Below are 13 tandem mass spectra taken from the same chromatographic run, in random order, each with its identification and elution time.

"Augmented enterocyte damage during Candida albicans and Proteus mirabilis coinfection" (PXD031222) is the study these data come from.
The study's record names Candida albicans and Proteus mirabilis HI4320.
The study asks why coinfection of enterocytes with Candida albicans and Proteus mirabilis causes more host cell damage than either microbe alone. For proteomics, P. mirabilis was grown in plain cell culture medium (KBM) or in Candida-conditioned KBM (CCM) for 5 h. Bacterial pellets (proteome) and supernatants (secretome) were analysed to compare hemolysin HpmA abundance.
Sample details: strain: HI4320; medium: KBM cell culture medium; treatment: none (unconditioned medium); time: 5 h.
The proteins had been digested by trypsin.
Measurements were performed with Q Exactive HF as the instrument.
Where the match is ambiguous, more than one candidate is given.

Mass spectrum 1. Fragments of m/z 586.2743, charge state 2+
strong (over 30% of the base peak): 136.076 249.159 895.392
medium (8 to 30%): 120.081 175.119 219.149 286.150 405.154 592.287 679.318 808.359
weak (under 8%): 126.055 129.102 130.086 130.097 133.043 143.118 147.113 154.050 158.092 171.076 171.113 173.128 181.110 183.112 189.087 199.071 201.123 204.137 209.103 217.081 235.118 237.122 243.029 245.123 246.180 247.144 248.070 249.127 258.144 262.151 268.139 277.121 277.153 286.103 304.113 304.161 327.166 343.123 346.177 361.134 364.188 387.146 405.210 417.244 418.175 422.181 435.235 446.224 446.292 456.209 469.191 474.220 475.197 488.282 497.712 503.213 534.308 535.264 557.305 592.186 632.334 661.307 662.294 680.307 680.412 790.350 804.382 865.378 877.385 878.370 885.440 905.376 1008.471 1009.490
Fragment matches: 175.119 y1+ +R; 262.151 y2+ +S; 422.181 y3+ +C[+57.0215]; 535.264 y4+ +I; 592.287 y5+ +G; 679.318 y6+ +S; 808.359 y7+ +E; 895.392 y8+ +S; 1008.471 y9+ +I; 277.153 b2+ +YI; 364.188 b3+ +S; 158.092 y1-NH3+; 245.123 y2-NH3+; 405.154 y3-NH3+; 661.307 y6-H2O+; 662.294 y6-NH3+; 790.350 y7-H2O+; 877.385 y8-H2O+; 878.370 y8-NH3+; 346.177 b3-H2O+; 249.159 a2+; 143.118 internal-GI-CO; 171.113 internal-GI; 173.128 internal-IS-CO; 183.112 internal-IS-H2O; 189.087 internal-SE-CO; 199.071 internal-SE-H2O; 201.123 internal-IS; 217.081 internal-SE; 248.070 internal-C[+57.0215]S; 258.144 internal-SGI; 286.103 internal-SES-H2O; 304.113 internal-SES; 361.134 internal-SESG; 418.175 internal-SGIC[+57.0215]; 133.043 imm C(cam); 136.076 imm Y
Interpretation: YISESGIC[+57.0215]SR (confidence 0.99)
Elution time: 26.4 minutes

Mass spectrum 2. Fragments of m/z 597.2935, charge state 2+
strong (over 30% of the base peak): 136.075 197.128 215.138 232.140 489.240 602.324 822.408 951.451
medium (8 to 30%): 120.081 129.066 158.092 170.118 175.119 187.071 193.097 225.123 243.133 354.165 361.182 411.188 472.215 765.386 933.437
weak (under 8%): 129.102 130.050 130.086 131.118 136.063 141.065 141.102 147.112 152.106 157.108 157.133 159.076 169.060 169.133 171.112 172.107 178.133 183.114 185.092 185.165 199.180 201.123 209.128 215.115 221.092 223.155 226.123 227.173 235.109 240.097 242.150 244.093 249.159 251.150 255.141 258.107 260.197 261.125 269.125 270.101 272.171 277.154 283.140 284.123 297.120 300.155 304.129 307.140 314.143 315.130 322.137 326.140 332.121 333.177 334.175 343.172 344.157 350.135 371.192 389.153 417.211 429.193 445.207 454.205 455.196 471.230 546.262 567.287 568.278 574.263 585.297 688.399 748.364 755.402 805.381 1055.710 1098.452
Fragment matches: 175.119 y1+ +R; 232.140 y2+ +G; 361.182 y3+ +E; 489.240 y4+ +Q; 602.324 y5+ +L; 765.386 y6+ +Y; 822.408 y7+ +G; 951.451 y8+ +E; 243.133 b2+ +EI; 429.193 b4+ +EG; 157.108 y1-H2O+; 158.092 y1-NH3+; 215.115 y2-NH3+; 343.172 y3-H2O+; 344.157 y3-NH3+; 471.230 y4-H2O+; 472.215 y4-NH3+; 585.297 y5-NH3+; 748.364 y6-NH3+; 805.381 y7-NH3+; 933.437 y8-H2O+; 225.123 b2-H2O+; 354.165 b3-H2O+; 411.188 b4-H2O+; 215.138 a2+; 159.076 internal-EG-CO; 169.060 internal-EG-H2O; 187.071 internal-EG; 193.097 internal-GY-CO; 221.092 internal-GY; 240.097 internal-QE-H2O; 242.150 internal-LQ; 249.159 internal-YL-CO; 258.107 internal-QE; 277.154 internal-YL; 297.120 internal-QEG-H2O; 300.155 internal-IEG; 315.130 internal-QEG; 332.121 internal-EGY-H2O; 334.175 internal-GYL; 350.135 internal-EGY; 371.192 internal-LQE; 136.075 imm Y
Interpretation: EIEGYLQEGR (confidence 0.99)
Elution time: 43.2 minutes

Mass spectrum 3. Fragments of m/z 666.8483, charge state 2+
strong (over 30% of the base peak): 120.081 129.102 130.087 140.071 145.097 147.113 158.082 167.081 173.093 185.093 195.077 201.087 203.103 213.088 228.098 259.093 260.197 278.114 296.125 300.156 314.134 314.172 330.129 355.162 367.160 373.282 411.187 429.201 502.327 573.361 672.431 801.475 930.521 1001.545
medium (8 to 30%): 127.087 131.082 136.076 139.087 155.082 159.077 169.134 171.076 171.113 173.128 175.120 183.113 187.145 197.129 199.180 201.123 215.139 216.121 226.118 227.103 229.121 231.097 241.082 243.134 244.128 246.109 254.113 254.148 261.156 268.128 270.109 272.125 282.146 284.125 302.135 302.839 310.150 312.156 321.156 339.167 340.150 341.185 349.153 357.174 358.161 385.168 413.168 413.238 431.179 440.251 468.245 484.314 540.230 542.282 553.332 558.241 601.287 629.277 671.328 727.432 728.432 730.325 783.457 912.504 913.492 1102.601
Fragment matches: 147.113 y1+ +K; 260.197 y2+ +L; 373.282 y3+ +L; 502.327 y4+ +E; 573.361 y5+ +A; 672.431 y6+ +V; 801.475 y7+ +E; 930.521 y8+ +E; 1001.545 y9+ +A; 1102.601 y10+ +T; 231.097 b2+ +ET; 129.102 y1-H2O+; 130.087 y1-NH3+; 484.314 y4-H2O+; 783.457 y7-H2O+; 912.504 y8-H2O+; 913.492 y8-NH3+; 213.088 b2-H2O+; 314.134 b3-H2O+; 385.168 b4-H2O+; 203.103 a2+; 282.146 internal-EVA-H2O; 284.125 internal-TAE-H2O; 300.156 internal-EVA; 302.135 internal-TAE; 314.172 internal-AEL; 330.129 internal-AEE; 340.150 internal-EEV-H2O; 358.161 internal-EEV; 413.238 internal-VAEL; 429.201 internal-AEEV; 431.179 internal-TAEE
Interpretation: ETTAEEVAELLK (confidence 0.99)
Elution time: 134.7 minutes

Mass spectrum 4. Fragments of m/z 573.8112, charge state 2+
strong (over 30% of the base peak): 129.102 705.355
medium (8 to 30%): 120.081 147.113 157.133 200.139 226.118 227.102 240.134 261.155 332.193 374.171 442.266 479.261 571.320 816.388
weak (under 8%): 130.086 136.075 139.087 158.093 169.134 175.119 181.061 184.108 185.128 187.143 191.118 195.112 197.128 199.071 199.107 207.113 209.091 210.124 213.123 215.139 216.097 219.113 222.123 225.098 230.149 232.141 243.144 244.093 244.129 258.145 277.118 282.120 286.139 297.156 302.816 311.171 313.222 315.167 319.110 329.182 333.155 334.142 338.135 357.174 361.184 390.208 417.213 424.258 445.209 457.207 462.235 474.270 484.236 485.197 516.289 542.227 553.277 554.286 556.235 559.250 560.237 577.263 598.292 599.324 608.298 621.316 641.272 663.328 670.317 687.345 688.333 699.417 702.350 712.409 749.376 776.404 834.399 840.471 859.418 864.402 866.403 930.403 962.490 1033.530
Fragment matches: 147.113 y1+ +K; 261.155 y2+ +N; 332.193 y3+ +A; 479.261 y4+ +F; 608.298 y5+ +E; 705.355 y6+ +P; 834.399 y7+ +E; 962.490 y8+ +K; 1033.530 y9+ +A; 185.128 b2+ +LA; 313.222 b3+ +K; 442.266 b4+ +E; 129.102 y1-H2O+; 130.086 y1-NH3+; 243.144 y2-H2O+; 244.129 y2-NH3+; 315.167 y3-NH3+; 462.235 y4-NH3+; 687.345 y6-H2O+; 688.333 y6-NH3+; 816.388 y7-H2O+; 424.258 b4-H2O+; 157.133 a2+; 311.171 internal-AKE-H2O; 329.182 internal-AKE; 333.155 internal-FAN; 374.171 internal-PEF; 445.209 internal-PEFA; 484.236 internal-KEPE; 559.250 internal-PEFAN; 120.081 imm F
Interpretation: LAKEPEFANK (confidence 0.99)
Elution time: 21.0 minutes

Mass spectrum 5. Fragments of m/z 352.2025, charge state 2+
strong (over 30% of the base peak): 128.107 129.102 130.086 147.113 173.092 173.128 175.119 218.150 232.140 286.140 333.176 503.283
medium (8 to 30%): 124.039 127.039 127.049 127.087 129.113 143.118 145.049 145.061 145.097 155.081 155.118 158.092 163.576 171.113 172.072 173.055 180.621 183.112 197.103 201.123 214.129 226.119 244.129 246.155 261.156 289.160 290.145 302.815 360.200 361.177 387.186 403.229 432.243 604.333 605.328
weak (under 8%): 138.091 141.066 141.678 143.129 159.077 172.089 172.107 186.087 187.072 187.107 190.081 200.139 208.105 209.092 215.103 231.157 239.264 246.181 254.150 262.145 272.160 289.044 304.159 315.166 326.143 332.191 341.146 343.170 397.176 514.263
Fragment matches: 147.113 y1+ +K; 218.150 y2+ +A; 333.176 y3+ +D; 432.243 y4+ +V; 503.283 y5+ +A; 604.333 y6+ +T; 201.123 b2+ +VT; 272.160 b3+ +A; 129.102 y1-H2O+; 130.086 y1-NH3+; 200.139 y2-H2O+; 315.166 y3-H2O+; 183.112 b2-H2O+; 254.150 b3-H2O+; 173.128 a2+; 286.140 internal-AVD; 387.186 internal-TAVD
Interpretation: VTAVDAK (confidence 0.99)
Elution time: 9.9 minutes

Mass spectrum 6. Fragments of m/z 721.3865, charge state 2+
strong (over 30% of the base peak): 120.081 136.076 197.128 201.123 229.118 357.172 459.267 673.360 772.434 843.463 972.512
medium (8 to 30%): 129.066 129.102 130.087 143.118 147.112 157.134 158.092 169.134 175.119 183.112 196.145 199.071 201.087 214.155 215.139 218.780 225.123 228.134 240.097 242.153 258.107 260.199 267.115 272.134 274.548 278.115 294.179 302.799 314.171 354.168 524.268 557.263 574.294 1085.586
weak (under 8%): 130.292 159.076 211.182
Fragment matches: 175.119 y1+ +R; 459.267 y4+ +GLN; 574.294 y5+ +D; 673.360 y6+ +V; 772.434 y7+ +V; 843.463 y8+ +A; 972.512 y9+ +E; 1085.586 y10+ +L; 229.118 b2+ +VE; 357.172 b3+ +Q; 158.092 y1-NH3+; 272.134 y2-NH3+; 557.263 y5-NH3+; 201.123 a2+; 201.087 internal-EA; 228.134 internal-LN; 240.097 internal-EQ-H2O; 258.107 internal-EQ; 314.171 internal-LEA
Interpretation: VEQLEAVVDGLNR (confidence 0.99)
Elution time: 101.6 minutes

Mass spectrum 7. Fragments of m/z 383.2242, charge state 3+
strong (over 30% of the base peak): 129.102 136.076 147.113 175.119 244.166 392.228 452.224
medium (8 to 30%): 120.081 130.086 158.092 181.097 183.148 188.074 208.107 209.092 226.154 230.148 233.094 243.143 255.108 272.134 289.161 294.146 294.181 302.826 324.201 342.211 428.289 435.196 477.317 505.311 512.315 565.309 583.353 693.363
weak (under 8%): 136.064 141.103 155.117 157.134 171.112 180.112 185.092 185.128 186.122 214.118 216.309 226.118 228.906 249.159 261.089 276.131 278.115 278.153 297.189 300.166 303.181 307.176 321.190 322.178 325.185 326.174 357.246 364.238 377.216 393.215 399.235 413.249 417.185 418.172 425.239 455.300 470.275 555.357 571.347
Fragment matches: 175.119 y1+ +R; 289.161 y2+ +N; 452.224 y3+ +Y; 565.309 y4+ +I; 693.363 y6+ +GA; 243.143 b2+ +KN; 342.211 b3+ +V; 455.300 b4+ +I; 512.315 b5+ +G; 583.353 b6+ +A; 158.092 y1-NH3+; 272.134 y2-NH3+; 435.196 y3-NH3+; 226.118 b2-NH3+; 324.201 b3-H2O+; 325.185 b3-NH3+; 555.357 a6+; 377.216 prec-H2O+++; 136.076 imm Y
Interpretation: KNVIGAIYNR (confidence 0.99)
Elution time: 30.1 minutes

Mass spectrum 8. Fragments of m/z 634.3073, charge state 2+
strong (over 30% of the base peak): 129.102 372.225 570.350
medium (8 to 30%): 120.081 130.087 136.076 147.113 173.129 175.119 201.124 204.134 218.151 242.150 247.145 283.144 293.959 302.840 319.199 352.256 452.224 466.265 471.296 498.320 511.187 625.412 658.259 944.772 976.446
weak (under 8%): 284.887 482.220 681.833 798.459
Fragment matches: 147.113 y1+ +K; 218.151 y2+ +A; 319.199 y3+ +T; 466.265 y4+ +F; 976.446 y9+; 129.102 y1-H2O+; 130.087 y1-NH3+; 201.124 y2-NH3+; 120.081 imm F; 136.076 imm Y
Interpretation: KYSDGNHFTAK (confidence 0.99)
Elution time: 17.5 minutes

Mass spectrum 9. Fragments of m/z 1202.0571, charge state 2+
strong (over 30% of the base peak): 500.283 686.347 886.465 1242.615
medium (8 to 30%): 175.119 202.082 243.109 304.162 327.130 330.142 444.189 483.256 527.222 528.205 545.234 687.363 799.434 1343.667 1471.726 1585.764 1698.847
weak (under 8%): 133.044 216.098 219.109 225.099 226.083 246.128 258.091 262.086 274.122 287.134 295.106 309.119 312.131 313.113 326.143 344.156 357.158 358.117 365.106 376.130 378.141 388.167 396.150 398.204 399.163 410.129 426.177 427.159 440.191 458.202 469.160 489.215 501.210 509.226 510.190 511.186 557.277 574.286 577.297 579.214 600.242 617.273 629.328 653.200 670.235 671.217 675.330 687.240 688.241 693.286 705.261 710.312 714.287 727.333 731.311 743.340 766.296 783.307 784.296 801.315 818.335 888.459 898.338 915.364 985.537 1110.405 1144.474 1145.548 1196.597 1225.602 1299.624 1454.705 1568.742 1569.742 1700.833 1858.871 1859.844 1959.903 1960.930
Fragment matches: 175.119 y1+ +R; 304.162 y2+ +E; 500.283 y4+ +PV; 629.328 y5+ +E; 686.347 y6+ +G; 799.434 y7+ +L; 886.465 y8+ +S; 985.537 y9+ +V; 1145.548 y10+ +C[+57.0215]; 1242.615 y11+ +P; 1343.667 y12+ +T; 1471.726 y13+ +Q; 1585.764 y14+ +N; 1698.847 y15+ +I; 1858.871 y16+ +C[+57.0215]; 1959.903 y17+ +T; 202.082 b2+ +SN; 330.142 b3+ +Q; 444.189 b4+ +N; 545.234 b5+ +T; 705.261 b6+ +C[+57.0215]; 818.335 b7+ +I; 287.134 y2-NH3+; 483.256 y4-NH3+; 1225.602 y11-NH3+; 1454.705 y13-NH3+; 1568.742 y14-NH3+; 312.131 b3-H2O+; 313.113 b3-NH3+; 426.177 b4-H2O+; 427.159 b4-NH3+; 527.222 b5-H2O+; 528.205 b5-NH3+; 688.241 b6-NH3+; 801.315 b7-NH3+; 915.364 b8-NH3+; 1144.474 b10-NH3+; 216.098 internal-NT; 243.109 internal-NQ; 246.128 internal-C[+57.0215]I-CO; 258.091 internal-PC[+57.0215]; 262.086 internal-TC[+57.0215]; 274.122 internal-C[+57.0215]I; 344.156 internal-QNT; 357.158 internal-PC[+57.0215]V; 358.117 internal-NTC[+57.0215]-H2O; 376.130 internal-NTC[+57.0215]; 388.167 internal-C[+57.0215]IN; 458.202 internal-NQNT; 489.215 internal-NTC[+57.0215]I; 557.277 internal-PC[+57.0215]VSL; 133.044 imm C(cam); 1569.742 y14-NH3+ iso1
Interpretation: SNQNTC[+57.0215]INQTPC[+57.0215]VSLGEPVER (confidence 0.99)
Elution time: 75.6 minutes

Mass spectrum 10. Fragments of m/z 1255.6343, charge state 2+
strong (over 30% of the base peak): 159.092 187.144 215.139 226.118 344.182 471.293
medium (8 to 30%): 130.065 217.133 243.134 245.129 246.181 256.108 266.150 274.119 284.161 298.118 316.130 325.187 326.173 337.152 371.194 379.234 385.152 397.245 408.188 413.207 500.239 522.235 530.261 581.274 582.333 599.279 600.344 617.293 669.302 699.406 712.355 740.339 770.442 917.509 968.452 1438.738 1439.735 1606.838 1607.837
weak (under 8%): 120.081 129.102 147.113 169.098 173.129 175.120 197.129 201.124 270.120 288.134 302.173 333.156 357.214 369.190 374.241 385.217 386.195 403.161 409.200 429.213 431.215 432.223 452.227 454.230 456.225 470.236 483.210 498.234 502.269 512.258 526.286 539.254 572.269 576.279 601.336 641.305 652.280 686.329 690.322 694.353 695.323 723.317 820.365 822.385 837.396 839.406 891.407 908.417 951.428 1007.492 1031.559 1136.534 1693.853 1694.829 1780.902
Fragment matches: 147.113 y1+ +K; 246.181 y2+ +V; 374.241 y3+ +Q; 471.293 y4+ +P; 699.406 y6+ +VE; 770.442 y7+ +A; 917.509 y8+ +F; 1031.559 y9+ +N; 1438.738 y12+ +PFY; 1606.838 y14+ +PA; 1693.853 y15+ +S; 1780.902 y16+ +S; 215.139 b2+ +TL; 344.182 b3+ +E; 530.261 b4+ +W; 617.293 b5+ +S; 129.102 y1-H2O+; 357.214 y3-NH3+; 197.129 b2-H2O+; 326.173 b3-H2O+; 599.279 b5-H2O+; 187.144 a2+; 502.269 a4+; 169.098 internal-PA; 173.129 internal-SI-CO; 201.124 internal-SI; 217.133 internal-PF-CO; 226.118 internal-PQ; 243.134 internal-LE; 245.129 internal-PF; 256.108 internal-WS-H2O; 266.150 internal-PAP; 274.119 internal-WS; 288.134 internal-EW-CO; 298.118 internal-EW-H2O; 316.130 internal-EW; 325.187 internal-PQV; 333.156 internal-NFA; 385.152 internal-EWS-H2O; 403.161 internal-EWS; 429.213 internal-LEW; 432.223 internal-NFAV; 454.230 internal-VEPQ; 522.235 internal-PFYN; 576.279 internal-PAPFY; 669.302 internal-PFYNF; 690.322 internal-PAPFYN; 740.339 internal-PFYNFA; 120.081 imm F; 159.092 imm W; 1439.735 y12+ iso1; 1607.837 y14+ iso1
Interpretation: TLEWSISSPAPFYNFAVEPQVK (confidence 0.99)
Elution time: 164.8 minutes

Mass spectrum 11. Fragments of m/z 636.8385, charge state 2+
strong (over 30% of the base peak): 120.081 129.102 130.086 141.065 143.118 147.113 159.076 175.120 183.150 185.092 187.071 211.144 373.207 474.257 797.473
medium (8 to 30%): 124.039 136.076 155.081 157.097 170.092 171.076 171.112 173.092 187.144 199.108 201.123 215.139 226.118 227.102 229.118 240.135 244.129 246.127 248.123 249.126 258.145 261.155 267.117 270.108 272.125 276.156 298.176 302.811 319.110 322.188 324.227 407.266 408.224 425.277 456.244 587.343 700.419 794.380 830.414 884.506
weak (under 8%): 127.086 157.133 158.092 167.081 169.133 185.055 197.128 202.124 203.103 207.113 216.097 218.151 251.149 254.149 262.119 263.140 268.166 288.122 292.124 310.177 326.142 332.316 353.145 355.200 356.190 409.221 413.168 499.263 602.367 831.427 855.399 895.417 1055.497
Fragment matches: 147.113 y1+ +K; 276.156 y2+ +E; 373.207 y3+ +P; 474.257 y4+ +T; 587.343 y5+ +I; 700.419 y6+ +L; 797.473 y7+ +P; 884.506 y8+ +S; 187.071 b2+ +GE; 288.122 b3+ +T; 129.102 y1-H2O+; 130.086 y1-NH3+; 258.145 y2-H2O+; 355.200 y3-H2O+; 456.244 y4-H2O+; 270.108 b3-H2O+; 159.076 a2+; 298.176 internal-SPL; 324.227 internal-PLI; 425.277 internal-PLIT
Interpretation: GETTSPLITPEK (confidence 0.99)
Elution time: 36.5 minutes

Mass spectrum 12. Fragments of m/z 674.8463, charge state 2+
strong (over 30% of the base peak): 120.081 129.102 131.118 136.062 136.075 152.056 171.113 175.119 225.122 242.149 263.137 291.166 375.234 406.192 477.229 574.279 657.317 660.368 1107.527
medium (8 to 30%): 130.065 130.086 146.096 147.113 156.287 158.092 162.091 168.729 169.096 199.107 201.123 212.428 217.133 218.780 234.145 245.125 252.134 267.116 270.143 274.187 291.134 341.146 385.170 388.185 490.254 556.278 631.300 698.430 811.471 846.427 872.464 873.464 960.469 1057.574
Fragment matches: 175.119 y1+ +R; 375.234 y3+ +LS; 490.254 y4+ +D; 660.368 y6+ +AV; 846.427 y8+ +GE; 960.469 y9+ +N; 1107.527 y10+ +F; 242.149 b2+ +LQ; 158.092 y1-NH3+; 245.125 y2-NH3+; 225.122 b2-NH3+; 120.081 imm F
Interpretation: LQFNGEAVDLSR (confidence 0.99)
Elution time: 79.6 minutes

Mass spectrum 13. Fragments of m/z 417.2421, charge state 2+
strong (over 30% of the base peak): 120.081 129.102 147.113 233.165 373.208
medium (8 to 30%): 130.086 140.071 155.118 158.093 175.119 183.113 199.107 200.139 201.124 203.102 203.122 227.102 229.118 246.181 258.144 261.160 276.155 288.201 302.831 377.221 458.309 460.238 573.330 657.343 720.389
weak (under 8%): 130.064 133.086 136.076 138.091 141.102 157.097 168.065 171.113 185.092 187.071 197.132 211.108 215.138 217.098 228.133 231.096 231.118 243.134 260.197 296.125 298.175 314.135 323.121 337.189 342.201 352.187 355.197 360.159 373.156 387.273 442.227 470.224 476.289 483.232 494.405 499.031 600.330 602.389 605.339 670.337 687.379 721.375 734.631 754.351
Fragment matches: 147.113 y1+ +K; 276.155 y2+ +E; 373.208 y3+ +P; 460.238 y4+ +S; 573.330 y5+ +L; 720.389 y6+ +F; 261.160 b2+ +IF; 687.379 b6+; 129.102 y1-H2O+; 130.086 y1-NH3+; 258.144 y2-H2O+; 355.197 y3-H2O+; 442.227 y4-H2O+; 352.187 y6-NH3++; 233.165 a2+; 157.097 internal-SP-CO; 183.113 internal-LS-H2O; 185.092 internal-SP; 199.107 internal-PE-CO; 201.124 internal-LS; 227.102 internal-PE; 296.125 internal-SPE-H2O; 298.175 internal-LSP; 314.135 internal-SPE; 120.081 imm F
Interpretation: IFLSPEK (confidence 0.99)
Elution time: 36.5 minutes